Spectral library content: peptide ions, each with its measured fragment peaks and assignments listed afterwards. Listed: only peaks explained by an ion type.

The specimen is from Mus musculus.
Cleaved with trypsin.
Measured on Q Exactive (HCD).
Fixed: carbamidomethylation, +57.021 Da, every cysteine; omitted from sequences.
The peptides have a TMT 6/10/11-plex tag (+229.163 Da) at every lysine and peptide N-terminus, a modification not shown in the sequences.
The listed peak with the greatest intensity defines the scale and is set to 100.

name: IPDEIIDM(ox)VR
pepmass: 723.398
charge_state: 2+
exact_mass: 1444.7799
peak_mz: [158.092, 175.119, 230.170, 257.161, 274.187, 315.259, 342.129, 343.254, 357.224, 421.223, 455.213, 472.253, 555.335, 568.299, 585.335, 684.376, 691.398, 698.419, 797.460, 827.462, 1025.571, 1039.542, 1103.545]
abundance: [3, 13, 100, 2, 4, 39, 6, 35, 29, 4, 5, 2, 9, 2, 2, 7, 14, 3, 6, 11, 4, 25, 2]
assignment: ["y1-NH3", "y1", "intact tag", "y2-NH3", "y2", "a1", "int(PDE)", "b1", "y3-CH4SO", "y3", "int(PDEI)", "y4-CH4SO", "b3", "int(PDEII)", "y5-CH4SO", "b4", "precursor-CH4SO++", "y6-CH4SO", "b5", "y7-CH4SO", "b7", "y9-CH4SO", "y9"]
Certainty: 0.99

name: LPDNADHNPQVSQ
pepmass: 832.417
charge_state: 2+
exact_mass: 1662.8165
peak_mz: [110.072, 147.077, 198.124, 226.119, 230.170, 234.109, 252.109, 315.259, 325.187, 340.163, 343.255, 496.754, 513.195, 540.279, 544.770, 553.774, 555.334, 558.289, 602.300, 657.817, 666.330, 669.378, 855.441, 992.505, 1078.549, 1106.547]
abundance: [66, 7, 7, 84, 100, 6, 21, 42, 24, 9, 72, 50, 15, 9, 20, 49, 51, 7, 8, 16, 5, 16, 79, 13, 6, 6]
assignment: ["imm H", "y1", "int(PQ-CO)", "int(PQ)", "intact tag", "y2", "int(HN)", "a1", "int(PQV)", "int(NPQ)", "b1", "b7++", "int(PDNAD)", "y5-H2O", "b8-H2O++", "b8++", "b3", "y5", "b9++", "b10-NH3++", "b10++", "b4", "b6", "b7", "a8", "b8"]
Certainty: 0.99

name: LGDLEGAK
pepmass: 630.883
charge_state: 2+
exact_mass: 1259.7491
peak_mz: [230.170, 315.260, 343.255, 376.276, 400.277, 447.313, 504.335, 515.303, 628.388, 633.377, 729.435, 746.461, 757.430, 814.453, 857.493, 861.488, 885.491, 918.511]
abundance: [100, 19, 16, 26, 8, 9, 31, 66, 7, 9, 5, 28, 13, 7, 4, 3, 6, 13]
assignment: ["intact tag", "a1", "b1", "y1", "b2", "y2", "y3", "b3", "b4", "y4", "y5-NH3", "y5", "b5", "b6", "a7", "y6", "b7", "y7"]
Certainty: 0.99